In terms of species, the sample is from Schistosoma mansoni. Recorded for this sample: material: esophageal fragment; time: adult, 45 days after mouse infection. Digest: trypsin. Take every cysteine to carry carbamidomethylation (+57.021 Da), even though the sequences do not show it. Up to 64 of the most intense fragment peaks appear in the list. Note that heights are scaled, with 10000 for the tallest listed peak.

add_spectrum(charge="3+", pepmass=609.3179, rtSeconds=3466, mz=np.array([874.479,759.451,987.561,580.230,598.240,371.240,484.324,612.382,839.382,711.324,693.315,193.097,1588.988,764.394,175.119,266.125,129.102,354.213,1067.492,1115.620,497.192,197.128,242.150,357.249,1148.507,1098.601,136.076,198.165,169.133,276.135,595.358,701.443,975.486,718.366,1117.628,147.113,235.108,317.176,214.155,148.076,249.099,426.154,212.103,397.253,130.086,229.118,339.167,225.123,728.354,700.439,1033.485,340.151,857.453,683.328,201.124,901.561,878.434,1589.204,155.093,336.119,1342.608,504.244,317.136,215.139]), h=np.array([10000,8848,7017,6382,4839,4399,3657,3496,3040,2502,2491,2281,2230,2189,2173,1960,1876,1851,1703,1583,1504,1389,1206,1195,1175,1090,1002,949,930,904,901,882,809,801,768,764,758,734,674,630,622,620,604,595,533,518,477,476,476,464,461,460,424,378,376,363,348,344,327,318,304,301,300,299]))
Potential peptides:
1. HQCATIQLDFQLPVR	high
Modified residues: only the fixed ones
Formula: C80H128N24O23S
Source protein: threonine--tRNA ligase (A0A5K4F761)
Observed mass: 1824.932 Da
Residues the ladder does not order: H1-Q2, P13-V14
Explained peaks: 175.119 y1, 371.240 y3, 484.324 y4, 612.382 y5, 759.451 y6, 874.479 y7, 987.561 y8, 1115.620 y9, 266.125 b2, 426.154 b3, 497.192 b4, 249.099 b4 2+, 598.240 b5, 711.324 b6, 839.382 b7, 1067.492 b9, 1342.608 b11, 728.354 b12 2+, 354.213 y3-NH3, 595.358 y5-NH3, 857.453 y7-NH3, 1098.601 y9-NH3, 580.230 b5-H2O, 693.315 b6-H2O, 683.328 a6, 169.133 PV-CO internal, 197.128 PV internal, 201.124 LD-CO internal, 214.155 IQ-CO internal, 215.139 TI internal, 229.118 LD internal, 242.150 IQ internal, 276.135 FQ internal, 504.244 QLDF internal